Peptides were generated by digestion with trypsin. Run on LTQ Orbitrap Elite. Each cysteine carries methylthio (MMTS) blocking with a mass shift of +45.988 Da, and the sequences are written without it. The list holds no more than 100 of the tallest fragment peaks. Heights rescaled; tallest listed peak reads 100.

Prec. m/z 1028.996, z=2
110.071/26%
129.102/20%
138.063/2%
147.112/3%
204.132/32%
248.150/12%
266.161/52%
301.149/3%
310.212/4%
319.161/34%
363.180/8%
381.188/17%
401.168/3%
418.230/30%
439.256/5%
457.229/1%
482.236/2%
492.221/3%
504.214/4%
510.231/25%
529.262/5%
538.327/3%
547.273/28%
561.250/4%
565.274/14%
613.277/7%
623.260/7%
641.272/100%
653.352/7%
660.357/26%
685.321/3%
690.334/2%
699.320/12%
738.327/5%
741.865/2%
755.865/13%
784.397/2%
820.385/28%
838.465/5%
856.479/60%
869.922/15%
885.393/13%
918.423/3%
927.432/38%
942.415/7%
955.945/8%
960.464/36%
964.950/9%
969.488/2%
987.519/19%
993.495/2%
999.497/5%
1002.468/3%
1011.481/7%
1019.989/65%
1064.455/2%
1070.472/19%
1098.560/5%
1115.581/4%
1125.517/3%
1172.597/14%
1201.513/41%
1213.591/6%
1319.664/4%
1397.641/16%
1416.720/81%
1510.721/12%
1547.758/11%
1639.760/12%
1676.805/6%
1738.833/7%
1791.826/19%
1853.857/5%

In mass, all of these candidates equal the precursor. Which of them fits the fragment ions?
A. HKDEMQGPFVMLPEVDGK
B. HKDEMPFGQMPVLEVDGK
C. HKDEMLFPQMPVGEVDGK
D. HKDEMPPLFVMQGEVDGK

Candidate B, HKDEMPFGQMPVLEVDGK. Matched b and y fragment ions: 25 for A, 36 for B, 23 for C and 25 for D.

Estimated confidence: near certain
Assigned peaks: imm H at 110.071, y1-H2O at 129.102, y1 at 147.112, y2 at 204.132, b2-H2O at 248.150, b2 at 266.161, y3-H2O at 301.149, PVL internal at 310.212, y3 at 319.161, b3-H2O at 363.180, b3 at 381.188, EVDG internal at 401.168, y4 at 418.230, PVLE internal at 439.256, LEVD internal at 457.229, a4 at 482.236, b4-H2O at 492.221, KDEM internal at 504.214, b4 at 510.231, y5-H2O at 529.262, PVLEV internal at 538.327, y5 at 547.273, PFGQM internal at 561.250, a5 at 613.277, b5-H2O at 623.260, b5 at 641.272, PVLEVD internal at 653.352, y6 at 660.357, b12 2+ at 699.320, b6 at 738.327, b13 2+ at 755.865, b14 2+ at 820.385, y8-H2O at 838.465, y8 at 856.479, b15 2+ at 869.922, b7 at 885.393, b16-H2O 2+ at 918.423, b16 2+ at 927.432, b8 at 942.415, b17 2+ at 955.945, y17 2+ at 960.464, y9 at 987.519, prec-H2O 2+ at 1019.989, b9 at 1070.472, y10-NH3 at 1098.560, y10 at 1115.581, y11 at 1172.597, b10 at 1201.513, y12 at 1319.664, b12 at 1397.641, y13 at 1416.720, b13 at 1510.721, y14 at 1547.758, b14 at 1639.760, y15 at 1676.805, b15 at 1738.833, y16 at 1791.826, b16 at 1853.857